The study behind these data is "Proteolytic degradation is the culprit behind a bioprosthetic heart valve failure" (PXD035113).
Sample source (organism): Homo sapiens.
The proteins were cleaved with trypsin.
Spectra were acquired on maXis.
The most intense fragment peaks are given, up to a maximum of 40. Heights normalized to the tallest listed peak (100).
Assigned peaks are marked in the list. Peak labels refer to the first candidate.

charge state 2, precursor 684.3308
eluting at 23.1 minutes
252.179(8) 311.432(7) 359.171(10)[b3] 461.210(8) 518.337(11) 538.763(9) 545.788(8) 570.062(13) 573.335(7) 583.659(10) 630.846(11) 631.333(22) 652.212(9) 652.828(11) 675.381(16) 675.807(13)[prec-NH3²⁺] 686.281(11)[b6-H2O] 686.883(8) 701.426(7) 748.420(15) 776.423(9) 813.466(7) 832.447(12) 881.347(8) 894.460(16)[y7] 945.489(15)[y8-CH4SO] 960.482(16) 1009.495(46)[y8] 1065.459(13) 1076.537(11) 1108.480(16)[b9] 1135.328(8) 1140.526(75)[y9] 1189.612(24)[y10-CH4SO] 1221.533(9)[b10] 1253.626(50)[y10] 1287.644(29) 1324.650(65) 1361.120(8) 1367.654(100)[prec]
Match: (carb)-ALMDETM(ox)KELK (confidence 0.75)
Observed mass: 1366.647 Da